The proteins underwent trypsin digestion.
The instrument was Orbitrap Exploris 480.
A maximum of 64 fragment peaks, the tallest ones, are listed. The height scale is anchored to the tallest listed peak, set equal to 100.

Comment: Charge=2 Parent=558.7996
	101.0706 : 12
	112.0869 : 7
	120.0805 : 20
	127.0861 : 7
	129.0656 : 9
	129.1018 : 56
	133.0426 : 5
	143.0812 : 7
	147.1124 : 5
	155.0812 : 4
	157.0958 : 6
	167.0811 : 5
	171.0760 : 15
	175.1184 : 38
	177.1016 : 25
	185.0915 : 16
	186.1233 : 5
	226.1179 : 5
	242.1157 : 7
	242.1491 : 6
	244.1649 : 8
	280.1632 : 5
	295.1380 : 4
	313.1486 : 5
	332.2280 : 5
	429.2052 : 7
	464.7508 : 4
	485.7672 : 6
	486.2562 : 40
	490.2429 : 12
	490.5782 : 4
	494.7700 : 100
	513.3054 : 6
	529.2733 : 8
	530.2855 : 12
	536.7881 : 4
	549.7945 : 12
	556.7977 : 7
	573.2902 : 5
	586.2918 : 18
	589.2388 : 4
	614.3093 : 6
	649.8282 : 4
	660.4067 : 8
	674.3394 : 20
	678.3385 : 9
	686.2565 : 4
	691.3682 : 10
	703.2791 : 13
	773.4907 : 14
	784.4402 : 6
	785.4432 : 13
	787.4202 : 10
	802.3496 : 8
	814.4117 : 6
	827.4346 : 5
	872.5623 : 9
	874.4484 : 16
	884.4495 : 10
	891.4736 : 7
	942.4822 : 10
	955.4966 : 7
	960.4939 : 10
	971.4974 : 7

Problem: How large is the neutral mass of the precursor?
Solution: Taking the proton mass 1.00728 off the m/z and then multiplying by 2 gives 1115.585 Da.

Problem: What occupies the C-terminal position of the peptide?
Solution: Arginine, i.e. R.

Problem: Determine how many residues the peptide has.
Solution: It has 10 residues.

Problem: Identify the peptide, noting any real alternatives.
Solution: GAPSITC[+57.0215]VRR, 0.99

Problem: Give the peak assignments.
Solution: 175.1184 -> y(1) +R, 691.3682 -> y(5), 891.4736 -> y(7) +SI, 494.7700 -> y(8)^2 +P, 530.2855 -> y(9)^2 +A, 129.0656 -> b(2) +GA, 226.1179 -> b(3) +P, 313.1486 -> b(4) +S, 942.4822 -> b(9), 573.2902 -> y(4)-NH3, 674.3394 -> y(5)-NH3, 787.4202 -> y(6)-NH3, 874.4484 -> y(7)-NH3, 971.4974 -> y(8)-NH3, 485.7672 -> y(8)-H2O^2, 486.2562 -> y(8)-NH3^2, 295.1380 -> b(4)-H2O, 101.0706 -> a(2), 549.7945 -> parent-H2O^2, 157.0958 -> int PS-CO, 167.0811 -> int PS-H2O, 185.0915 -> int PS, 112.0869 -> R-NH3 immonium, 133.0426 -> C(cam) immonium

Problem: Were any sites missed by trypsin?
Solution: Missed cleavages: 1; C-terminal to R9.

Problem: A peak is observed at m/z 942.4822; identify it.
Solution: It is b(9) at m/z 942.4822: the first 9 residues (GAPSITCVR), charge 1+.